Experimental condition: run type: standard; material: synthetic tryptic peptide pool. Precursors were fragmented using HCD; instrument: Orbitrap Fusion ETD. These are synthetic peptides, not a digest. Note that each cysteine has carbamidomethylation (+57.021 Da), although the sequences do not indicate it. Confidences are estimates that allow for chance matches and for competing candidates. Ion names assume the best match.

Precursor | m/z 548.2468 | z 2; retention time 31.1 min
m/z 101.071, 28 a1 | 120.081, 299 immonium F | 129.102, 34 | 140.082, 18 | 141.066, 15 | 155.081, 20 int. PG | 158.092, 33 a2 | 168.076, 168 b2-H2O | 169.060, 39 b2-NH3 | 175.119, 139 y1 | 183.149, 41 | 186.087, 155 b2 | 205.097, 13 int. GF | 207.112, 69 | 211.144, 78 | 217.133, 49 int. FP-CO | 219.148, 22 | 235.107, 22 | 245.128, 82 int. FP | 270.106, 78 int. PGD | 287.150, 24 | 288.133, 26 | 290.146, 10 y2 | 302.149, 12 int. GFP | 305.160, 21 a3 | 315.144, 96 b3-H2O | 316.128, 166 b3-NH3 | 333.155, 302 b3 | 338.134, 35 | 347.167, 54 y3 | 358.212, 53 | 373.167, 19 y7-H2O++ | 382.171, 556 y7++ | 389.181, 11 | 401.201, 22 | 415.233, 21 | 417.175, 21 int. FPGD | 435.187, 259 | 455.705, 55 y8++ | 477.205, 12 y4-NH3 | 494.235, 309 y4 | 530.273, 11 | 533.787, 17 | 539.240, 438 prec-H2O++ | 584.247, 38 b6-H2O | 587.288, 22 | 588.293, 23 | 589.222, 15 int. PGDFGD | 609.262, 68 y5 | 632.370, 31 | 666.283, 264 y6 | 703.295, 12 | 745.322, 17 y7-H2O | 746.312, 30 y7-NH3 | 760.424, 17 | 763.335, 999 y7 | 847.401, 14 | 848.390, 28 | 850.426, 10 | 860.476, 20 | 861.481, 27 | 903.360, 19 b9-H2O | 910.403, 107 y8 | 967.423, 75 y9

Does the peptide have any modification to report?
No, none to report.

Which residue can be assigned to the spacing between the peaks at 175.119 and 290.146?
The gap amounts to 115.027; the matching residue is aspartate (D) at residue mass 115.027.

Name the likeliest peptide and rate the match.
QGFPGDFGDR (confidence 99%)

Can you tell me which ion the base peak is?
Peak m/z 763.335 -> y7: the last 7 residues (PGDFGDR), charge 1+.

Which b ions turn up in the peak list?
b2 and b3.

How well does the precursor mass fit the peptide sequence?
The calculated value is m/z 548.2463, and the resulting error is +0.8 ppm.

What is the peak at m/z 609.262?
Ion: y5. m/z: 609.262. Corresponds to the last 5 residues (DFGDR), charge 1+.